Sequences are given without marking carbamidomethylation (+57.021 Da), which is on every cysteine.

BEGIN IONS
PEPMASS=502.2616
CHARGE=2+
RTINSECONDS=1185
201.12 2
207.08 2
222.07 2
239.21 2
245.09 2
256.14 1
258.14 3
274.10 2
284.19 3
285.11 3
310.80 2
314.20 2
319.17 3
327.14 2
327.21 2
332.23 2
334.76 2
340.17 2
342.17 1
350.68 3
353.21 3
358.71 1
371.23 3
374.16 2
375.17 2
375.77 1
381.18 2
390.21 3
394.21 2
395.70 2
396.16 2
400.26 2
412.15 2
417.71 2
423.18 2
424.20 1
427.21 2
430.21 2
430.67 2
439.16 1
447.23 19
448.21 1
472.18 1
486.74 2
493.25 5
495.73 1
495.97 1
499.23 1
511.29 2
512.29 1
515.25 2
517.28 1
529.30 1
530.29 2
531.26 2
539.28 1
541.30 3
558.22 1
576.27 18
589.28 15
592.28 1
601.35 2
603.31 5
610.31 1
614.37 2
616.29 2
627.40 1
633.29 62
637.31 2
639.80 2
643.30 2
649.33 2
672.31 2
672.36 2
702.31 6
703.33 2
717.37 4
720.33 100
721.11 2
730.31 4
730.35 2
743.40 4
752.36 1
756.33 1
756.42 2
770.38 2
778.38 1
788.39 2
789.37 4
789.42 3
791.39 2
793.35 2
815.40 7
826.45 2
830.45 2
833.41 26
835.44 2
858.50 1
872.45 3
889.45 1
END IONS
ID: GLLSGEGASGR
Confidence: confident
Modified residues: none
Theoretical neutral mass: 1002.5094 Da
Intensity explained: 61%
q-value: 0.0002
From protein: YicC-family protein (CCNA_01752, A0A0H3C858)
Position in protein: 236-246
Order not shown by the fragments: G1-L2, S9-R11
Peaks accounted for: internal-LS = 201.12; internal-LSG = 258.14; internal-SGE = 274.10; b3 = 284.19; y3 = 319.17; b4-H2O = 353.21; b4 = 371.23; y4 = 390.21; y5-NH3 = 430.21; y5 = 447.23; prec-H2O^2 = 493.25; b6-H2O = 539.28; y6 = 576.27; y7 = 633.29; y8-H2O = 702.31; y8 = 720.33; y9-H2O = 815.40; y9 = 833.41

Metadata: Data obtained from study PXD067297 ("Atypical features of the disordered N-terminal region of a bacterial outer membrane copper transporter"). Source organism: Caulobacter vibrioides NA1000. Experimental condition: strain: NA1000; medium: PYE. Digestion was done with trypsin. MS/MS acquired on timsTOF Pro.